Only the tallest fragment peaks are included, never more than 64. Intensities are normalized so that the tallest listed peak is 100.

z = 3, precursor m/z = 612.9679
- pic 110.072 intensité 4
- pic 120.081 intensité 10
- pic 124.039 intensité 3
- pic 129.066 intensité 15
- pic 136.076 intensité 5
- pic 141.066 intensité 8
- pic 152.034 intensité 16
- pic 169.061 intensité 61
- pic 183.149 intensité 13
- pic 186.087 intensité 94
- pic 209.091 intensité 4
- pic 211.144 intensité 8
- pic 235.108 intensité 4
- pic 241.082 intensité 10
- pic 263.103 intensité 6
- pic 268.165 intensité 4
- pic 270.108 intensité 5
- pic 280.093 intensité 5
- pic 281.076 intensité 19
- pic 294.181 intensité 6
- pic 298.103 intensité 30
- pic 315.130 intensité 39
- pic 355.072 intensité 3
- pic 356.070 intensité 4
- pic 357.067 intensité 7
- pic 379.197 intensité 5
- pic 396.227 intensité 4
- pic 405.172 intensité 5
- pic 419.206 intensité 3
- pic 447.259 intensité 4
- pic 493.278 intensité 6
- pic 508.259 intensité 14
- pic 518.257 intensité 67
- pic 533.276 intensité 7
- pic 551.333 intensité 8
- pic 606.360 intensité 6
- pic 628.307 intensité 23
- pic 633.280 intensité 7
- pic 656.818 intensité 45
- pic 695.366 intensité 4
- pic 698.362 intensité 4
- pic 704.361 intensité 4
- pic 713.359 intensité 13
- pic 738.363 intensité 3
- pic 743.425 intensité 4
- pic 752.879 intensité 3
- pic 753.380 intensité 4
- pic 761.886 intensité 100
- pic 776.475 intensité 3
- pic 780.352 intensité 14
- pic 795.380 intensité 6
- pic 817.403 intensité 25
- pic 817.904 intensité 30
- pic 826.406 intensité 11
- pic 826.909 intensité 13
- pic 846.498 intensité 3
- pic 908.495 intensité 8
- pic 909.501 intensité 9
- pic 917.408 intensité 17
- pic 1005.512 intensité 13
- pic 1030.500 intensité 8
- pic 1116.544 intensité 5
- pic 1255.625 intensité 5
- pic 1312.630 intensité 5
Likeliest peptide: GQEPLGPGALHFDLRDD (almost certain)
Mods: none | Theoretical neutral mass: 1835.8802 Da | Mass error: +0.9 ppm | Matched intensity: 78% | Bond coverage: 11 of 16 | Protein match: Ribosome quality control complex subunit TCF25 (TCF25, Q9BQ70) | Species: Homo sapiens | Observed mass: 1835.882 Da | Residues the ladder does not order: G1-Q2, P7-A9, R15-D17
Matched peaks: 761.89: y14++, 186.09: b2, 518.26: y4, 169.06: b2-NH3, 656.82: y12++, 315.13: b3, 298.10: b3-NH3, 817.90: y15-H2O++ 13C, 817.40: y15-H2O++, 628.31: y11++, 917.41: y7, 129.07: int(GA), 508.26: y14+++, 780.35: y6, 713.36: y13++, 826.91: y15++ 13C, 183.15: int(PL-CO), 826.41: y15++, 120.08: immonium F, 1030.50: y8, 211.14: int(PL), 633.28: y5, 493.28: int(PLGPGA), 263.10: int(FD), 405.17: y3, 1312.63: y12, 235.11: int(FD-CO), 268.17: int(PLG), 110.07: immonium H, 753.38: y14-H2O++ 13C, 704.36: y13-H2O++, 752.88: y14-H2O++

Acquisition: This one is from Homo sapiens. The spectra were recorded with HCD fragmentation.